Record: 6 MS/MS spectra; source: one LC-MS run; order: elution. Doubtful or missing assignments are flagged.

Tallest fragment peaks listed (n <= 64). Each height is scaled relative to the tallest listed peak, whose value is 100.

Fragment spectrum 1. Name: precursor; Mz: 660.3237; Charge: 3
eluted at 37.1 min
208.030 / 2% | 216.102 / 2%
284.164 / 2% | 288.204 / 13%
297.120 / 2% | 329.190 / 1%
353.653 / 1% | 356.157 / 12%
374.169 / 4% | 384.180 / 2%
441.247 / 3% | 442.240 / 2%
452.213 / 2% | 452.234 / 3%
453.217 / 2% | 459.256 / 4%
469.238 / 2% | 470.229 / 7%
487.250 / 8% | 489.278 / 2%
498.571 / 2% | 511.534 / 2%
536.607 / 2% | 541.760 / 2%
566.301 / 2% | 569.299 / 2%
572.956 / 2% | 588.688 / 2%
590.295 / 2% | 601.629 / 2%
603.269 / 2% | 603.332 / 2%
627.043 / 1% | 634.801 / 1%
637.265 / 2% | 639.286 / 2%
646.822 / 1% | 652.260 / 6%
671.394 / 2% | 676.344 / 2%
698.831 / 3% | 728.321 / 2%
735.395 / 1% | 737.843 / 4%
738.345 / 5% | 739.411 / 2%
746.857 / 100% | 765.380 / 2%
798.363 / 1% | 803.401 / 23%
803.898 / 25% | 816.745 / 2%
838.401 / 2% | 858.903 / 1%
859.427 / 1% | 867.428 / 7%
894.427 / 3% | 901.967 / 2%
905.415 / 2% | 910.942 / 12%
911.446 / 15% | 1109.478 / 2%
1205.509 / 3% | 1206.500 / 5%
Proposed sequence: SASQIPSEREEAQYDLR
Confidence: confident
Other candidates: none in contention
PTMs: none | Mass error: +5.1 ppm | Protein: Phosphatidylinositol 4-phosphate 5-kinase type-1 gamma (PIP5K1C, O60331) | Location: 476-492 | Observed mass: 1977.949 Da | Order not shown by the fragments: S1-A2, P6-E8, R9-E10, A12-Q13, Y14-D15, L16-R17
Peak annotations: y2 288.204, b4-18 356.157, b4 374.169, a5 459.256, b5-18 469.238, b5-17 470.229, b5 487.250, y4 566.301, y9^2 590.295, b12-17^2 634.801, y5-18 676.344, b13-17^2 698.831, int. PSEREE 728.321, y12-18^2 737.843, y12-17^2 738.345, y12^2 746.857, y6 765.380, y13^2 803.401, y13^2 13C 803.898, y14-17^2 858.903, y14^2 867.428, y7 894.427, y15^2 910.942, y15^2 13C 911.446

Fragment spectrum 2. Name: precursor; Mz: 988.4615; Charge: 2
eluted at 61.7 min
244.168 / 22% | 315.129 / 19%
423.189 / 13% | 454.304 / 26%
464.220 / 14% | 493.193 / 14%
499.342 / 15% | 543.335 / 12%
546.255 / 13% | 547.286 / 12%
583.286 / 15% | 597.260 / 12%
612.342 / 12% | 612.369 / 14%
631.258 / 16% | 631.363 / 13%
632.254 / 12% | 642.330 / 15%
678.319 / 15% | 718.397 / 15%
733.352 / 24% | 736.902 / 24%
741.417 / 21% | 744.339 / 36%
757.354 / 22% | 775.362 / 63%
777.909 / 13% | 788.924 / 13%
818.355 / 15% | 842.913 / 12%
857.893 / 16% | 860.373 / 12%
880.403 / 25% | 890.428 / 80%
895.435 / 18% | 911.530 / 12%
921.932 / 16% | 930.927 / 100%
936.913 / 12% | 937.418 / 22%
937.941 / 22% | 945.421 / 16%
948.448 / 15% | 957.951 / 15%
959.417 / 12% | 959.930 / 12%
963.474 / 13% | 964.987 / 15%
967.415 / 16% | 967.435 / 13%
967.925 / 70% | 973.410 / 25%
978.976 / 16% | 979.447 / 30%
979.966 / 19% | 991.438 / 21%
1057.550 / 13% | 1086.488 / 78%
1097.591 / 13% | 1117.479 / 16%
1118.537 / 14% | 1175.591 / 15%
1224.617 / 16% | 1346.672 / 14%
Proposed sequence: TPSSEELGGDIPGKEFDTP
Confidence: likely
Other candidates: none in contention
Observed mass: 1974.908 Da
Peak annotations: int. EFDT 493.193, b6 631.258, b7 744.339, y7-18 775.362, b17^2 880.403, y8 890.428, b18-18^2 921.932, b18^2 930.927, y18^2 937.941, a10 945.421, b10 973.410, precursor-18^2 979.447, b11 1086.488, y10 1118.537

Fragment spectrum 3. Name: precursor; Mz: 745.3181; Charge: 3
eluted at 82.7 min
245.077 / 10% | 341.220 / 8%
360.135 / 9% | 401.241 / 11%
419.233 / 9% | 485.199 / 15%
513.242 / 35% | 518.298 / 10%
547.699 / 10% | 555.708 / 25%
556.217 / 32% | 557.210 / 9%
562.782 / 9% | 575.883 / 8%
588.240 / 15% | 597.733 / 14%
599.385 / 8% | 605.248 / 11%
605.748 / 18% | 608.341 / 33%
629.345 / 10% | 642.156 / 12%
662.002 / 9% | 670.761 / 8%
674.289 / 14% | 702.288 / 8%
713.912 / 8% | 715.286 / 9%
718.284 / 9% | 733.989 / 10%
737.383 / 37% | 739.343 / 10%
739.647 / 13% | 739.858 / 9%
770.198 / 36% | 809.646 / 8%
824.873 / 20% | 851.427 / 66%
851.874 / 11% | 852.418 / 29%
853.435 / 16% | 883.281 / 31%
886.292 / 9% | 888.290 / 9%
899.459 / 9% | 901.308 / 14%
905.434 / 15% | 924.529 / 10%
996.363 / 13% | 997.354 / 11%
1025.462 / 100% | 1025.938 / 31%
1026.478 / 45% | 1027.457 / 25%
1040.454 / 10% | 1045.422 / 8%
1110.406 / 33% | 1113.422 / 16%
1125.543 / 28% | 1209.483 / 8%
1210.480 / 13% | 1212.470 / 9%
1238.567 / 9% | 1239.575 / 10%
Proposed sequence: GQC(pam)DLELINVC(pam)NENSLFK plus an iron(III) ion in place of three protons (+52.911 Da), site not determined
Confidence: probable
Other candidates: none in contention
Protein: Clathrin heavy chain 1 (CLTC, Q00610) | Location: 924-941 | Observed mass: 2232.932 Da
Peak annotations: int. LIN 341.220, b3 360.135, y8^2 513.242, y9^2 562.782, b5 588.240, y5 608.341, y6 737.383, precursor-17^3 739.647, b6 770.198, y7 851.427, b7 883.281, b8 996.363, y8 1025.462, b9 1110.406, b10 1209.483, y10 1238.567, y10 13C 1239.575

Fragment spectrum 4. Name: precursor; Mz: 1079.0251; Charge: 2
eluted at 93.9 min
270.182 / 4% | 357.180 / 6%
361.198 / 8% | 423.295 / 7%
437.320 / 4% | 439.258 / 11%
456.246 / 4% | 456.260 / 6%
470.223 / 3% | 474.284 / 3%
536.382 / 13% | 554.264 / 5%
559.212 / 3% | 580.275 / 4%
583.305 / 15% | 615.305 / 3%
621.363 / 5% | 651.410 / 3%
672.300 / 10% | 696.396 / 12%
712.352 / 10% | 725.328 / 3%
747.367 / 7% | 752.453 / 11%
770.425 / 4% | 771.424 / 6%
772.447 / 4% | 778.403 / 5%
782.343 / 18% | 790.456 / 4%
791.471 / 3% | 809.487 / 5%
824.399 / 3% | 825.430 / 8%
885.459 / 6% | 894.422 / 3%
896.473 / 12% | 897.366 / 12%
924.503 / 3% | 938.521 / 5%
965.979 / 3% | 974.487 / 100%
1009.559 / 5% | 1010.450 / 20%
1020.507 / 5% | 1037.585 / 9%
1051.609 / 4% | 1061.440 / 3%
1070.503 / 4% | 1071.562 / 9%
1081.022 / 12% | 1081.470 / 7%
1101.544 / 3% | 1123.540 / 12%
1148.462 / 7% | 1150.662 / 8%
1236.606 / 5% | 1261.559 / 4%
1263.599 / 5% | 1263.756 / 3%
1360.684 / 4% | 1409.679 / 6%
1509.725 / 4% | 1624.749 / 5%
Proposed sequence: ADVGLAGYFYSQDPAQIWR
Confidence: likely
Other candidates: none in contention
Observed mass: 2156.036 Da
Peak annotations: y2 361.198, b5 456.246, y3 474.284, b8 747.367, y6 770.425, y7 885.459, b9 894.422, precursor-17^2 1070.503, y10 1263.599

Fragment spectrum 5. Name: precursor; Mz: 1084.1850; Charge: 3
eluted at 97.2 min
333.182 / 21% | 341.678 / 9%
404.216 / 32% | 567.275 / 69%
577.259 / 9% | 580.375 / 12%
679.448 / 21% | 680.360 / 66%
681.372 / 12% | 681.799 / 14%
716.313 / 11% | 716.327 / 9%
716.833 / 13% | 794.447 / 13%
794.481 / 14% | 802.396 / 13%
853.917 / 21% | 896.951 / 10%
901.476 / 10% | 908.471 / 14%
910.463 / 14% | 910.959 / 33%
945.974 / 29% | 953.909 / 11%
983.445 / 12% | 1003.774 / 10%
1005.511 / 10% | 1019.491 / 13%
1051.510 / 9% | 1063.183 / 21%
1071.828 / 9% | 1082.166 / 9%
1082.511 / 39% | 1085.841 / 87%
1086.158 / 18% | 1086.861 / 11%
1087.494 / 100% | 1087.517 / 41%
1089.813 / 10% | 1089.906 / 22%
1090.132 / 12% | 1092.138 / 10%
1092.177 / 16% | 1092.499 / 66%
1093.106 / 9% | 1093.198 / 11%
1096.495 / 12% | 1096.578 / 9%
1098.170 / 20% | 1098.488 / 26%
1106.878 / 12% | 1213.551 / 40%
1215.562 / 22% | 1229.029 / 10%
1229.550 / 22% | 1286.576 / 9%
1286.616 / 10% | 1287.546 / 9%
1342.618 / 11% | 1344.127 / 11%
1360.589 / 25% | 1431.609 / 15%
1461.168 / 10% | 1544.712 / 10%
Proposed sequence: KPVIAAVN(deam)GYAFGGGC(pam)ELAM(ox)MC(pam)DIIYAGEK
Confidence: probable
Other candidates: none in contention
PTMs: deamidation on N8, propionamide on C16, oxidation on M20 and propionamide on C22 | Mass error: +3.5 ppm | Protein: Enoyl-CoA hydratase, mitochondrial (ECHS1, P30084) | Location: 128-157 | Observed mass: 3249.533 Da | Order not shown by the fragments: K1-A6, G9-E17, G28-K30
Peak annotations: y3 333.182, y4 404.216, y5 567.275, b6 580.375, b7 679.448, y6 680.360, y12^2 716.313, b8 794.481, b17^2 853.917, y8 908.471, b18^2 910.463, b19^2 945.974, b20^2 1019.491, y9 1082.511, y10 1213.551, y22^2 1229.029, b23^2 1229.550, b25^2 1342.618, y11 1360.589, y12 1431.609, y13 1544.712

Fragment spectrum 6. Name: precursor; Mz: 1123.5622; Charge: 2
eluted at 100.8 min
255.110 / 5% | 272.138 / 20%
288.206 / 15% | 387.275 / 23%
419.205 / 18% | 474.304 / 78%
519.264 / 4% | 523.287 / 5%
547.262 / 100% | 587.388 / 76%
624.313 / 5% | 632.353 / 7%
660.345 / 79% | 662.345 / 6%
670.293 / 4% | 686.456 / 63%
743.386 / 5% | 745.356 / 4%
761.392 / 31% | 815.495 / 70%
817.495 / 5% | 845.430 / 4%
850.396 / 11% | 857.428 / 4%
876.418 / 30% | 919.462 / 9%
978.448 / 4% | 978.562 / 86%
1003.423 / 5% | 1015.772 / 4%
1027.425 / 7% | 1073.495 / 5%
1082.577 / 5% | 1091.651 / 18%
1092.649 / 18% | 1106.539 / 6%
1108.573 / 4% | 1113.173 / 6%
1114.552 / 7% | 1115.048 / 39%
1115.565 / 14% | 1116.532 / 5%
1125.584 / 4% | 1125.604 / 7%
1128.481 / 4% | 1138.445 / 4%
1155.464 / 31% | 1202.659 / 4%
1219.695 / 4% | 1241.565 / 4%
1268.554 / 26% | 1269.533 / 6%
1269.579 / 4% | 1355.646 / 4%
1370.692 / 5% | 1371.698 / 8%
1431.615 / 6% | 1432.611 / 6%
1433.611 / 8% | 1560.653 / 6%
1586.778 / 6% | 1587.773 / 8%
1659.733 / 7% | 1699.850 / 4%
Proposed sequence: DRFQLTDC(triox)QIYEVLSVIR
Confidence: probable
Other candidates: none in contention
PTMs: trioxidation on C8 | Mass error: +2.2 ppm | Protein: Dihydropyrimidinase-related protein 2 (DPYSL2, Q16555) | Location: 172-189 | Observed mass: 2245.110 Da | Order not shown by the fragments: D1-R2, I17-R18
Peak annotations: b2-17 255.110, b2 272.138, y2 288.206, y3 387.275, b3 419.205, y4 474.304, a4 519.264, b4 547.262, y5 587.388, a5 632.353, b5 660.345, y6 686.456, b6-18 743.386, b6 761.392, y7 815.495, b7 876.418, y8 978.562, b8 1027.425, y9 1091.651, y9 13C 1092.649, precursor-18^2 1114.552, precursor-17^2 1115.048, b9-17 1138.445, b9 1155.464, y10-17 1202.659, y10 1219.695, b10 1268.554, y11 1370.692, y11 13C 1371.698, b11 1431.615, b11 13C 1432.611, b11 13C2 1433.611, b12 1560.653, y13 1586.778, y13 13C 1587.773, b13 1659.733, y14 1699.850

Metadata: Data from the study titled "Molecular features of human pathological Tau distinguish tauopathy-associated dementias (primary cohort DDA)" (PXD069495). Biological source: Homo sapiens. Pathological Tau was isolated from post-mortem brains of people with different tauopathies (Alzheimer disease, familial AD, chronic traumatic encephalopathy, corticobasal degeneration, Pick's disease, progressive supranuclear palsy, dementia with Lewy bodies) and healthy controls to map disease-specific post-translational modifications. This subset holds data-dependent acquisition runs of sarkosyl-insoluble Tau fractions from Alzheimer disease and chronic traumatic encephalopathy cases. Experimental condition: material: cerebral cortex; clinical group: chronic traumatic encephalopathy; extract: sarkosyl-insoluble fraction. The peptides come from proteins digested with trypsin. Acquisition instrument: timsTOF Pro.